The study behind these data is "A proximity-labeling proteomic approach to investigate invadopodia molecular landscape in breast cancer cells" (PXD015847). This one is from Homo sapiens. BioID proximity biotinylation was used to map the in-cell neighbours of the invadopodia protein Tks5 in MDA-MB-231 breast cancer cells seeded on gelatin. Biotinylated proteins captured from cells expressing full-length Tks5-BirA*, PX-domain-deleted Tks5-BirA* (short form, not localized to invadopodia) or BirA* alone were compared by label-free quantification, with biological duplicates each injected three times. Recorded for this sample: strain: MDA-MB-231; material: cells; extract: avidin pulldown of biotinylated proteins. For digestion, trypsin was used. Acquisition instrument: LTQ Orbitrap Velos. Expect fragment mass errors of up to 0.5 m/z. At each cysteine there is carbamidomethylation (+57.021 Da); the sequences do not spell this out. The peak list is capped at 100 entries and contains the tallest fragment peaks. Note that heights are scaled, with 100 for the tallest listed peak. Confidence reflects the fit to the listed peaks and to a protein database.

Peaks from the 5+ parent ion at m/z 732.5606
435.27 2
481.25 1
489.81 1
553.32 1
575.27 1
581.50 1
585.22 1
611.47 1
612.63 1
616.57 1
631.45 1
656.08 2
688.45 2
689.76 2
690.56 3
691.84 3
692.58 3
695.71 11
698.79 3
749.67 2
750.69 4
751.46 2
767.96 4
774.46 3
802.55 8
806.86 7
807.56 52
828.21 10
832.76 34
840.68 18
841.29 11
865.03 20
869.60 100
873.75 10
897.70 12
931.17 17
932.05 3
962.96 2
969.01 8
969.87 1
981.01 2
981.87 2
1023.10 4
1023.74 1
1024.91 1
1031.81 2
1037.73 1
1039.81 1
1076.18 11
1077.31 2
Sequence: unknown